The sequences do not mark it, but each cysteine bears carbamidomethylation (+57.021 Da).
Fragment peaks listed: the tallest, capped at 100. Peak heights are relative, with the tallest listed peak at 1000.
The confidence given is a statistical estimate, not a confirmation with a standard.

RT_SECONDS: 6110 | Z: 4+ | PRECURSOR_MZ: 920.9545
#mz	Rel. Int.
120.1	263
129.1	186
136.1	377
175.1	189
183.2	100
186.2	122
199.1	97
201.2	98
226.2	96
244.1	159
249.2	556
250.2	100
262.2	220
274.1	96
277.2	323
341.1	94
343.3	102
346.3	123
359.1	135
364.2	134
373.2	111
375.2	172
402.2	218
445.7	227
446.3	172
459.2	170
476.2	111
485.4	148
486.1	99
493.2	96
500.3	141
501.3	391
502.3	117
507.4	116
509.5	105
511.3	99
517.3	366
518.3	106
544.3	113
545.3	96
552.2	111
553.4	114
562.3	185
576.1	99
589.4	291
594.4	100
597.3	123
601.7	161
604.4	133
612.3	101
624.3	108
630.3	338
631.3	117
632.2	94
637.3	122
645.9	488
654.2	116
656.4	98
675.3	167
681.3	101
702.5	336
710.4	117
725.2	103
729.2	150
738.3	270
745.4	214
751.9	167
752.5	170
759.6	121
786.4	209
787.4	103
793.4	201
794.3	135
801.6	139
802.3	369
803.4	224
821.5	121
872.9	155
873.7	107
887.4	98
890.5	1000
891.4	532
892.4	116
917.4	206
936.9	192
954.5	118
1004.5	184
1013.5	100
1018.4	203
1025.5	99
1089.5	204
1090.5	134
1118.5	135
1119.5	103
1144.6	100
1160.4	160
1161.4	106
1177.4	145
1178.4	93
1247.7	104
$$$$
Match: YLSFLTLKPTM(ox)YIANVNEDGFENNPYLDQVR (confidence 0.99)
Mods: oxidation on M11
Theoretical neutral mass: 3679.7868 Da
Error: +0.6 ppm
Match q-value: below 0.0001
Neutral mass: 3679.789 Da
Order taken from the database: Y1-L2, T6-M11, Y12-F21
Peak identities:
m/z 175.1: y1
m/z 274.1: y2
m/z 402.2: y3
m/z 517.3: y4
m/z 630.3: y5
m/z 793.4: y6
m/z 890.5: y7
m/z 1004.5: y8
m/z 1118.5: y9
m/z 1247.7: y10
m/z 277.2: b2
m/z 364.2: b3
m/z 511.3: b4
m/z 624.3: b5
m/z 656.4: b11++
m/z 500.3: y4-NH3
m/z 612.3: y5-H2O
m/z 493.2: b4-H2O
m/z 249.2: a2
m/z 120.1: immonium F
m/z 136.1: immonium Y
m/z 518.3: y4 M+1
m/z 631.3: y5 M+1
m/z 891.4: y7 M+1
m/z 1119.5: y9 M+1

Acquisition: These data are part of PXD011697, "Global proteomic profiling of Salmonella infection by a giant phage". The sample material stems from Salmonella phage SPN3US. Recorded for this sample: material: cells; medium: M9CA medium with glucose. The sample was digested using trypsin. The instrument was Orbitrap Fusion Lumos. Fragment m/z values are accurate only to about 0.5.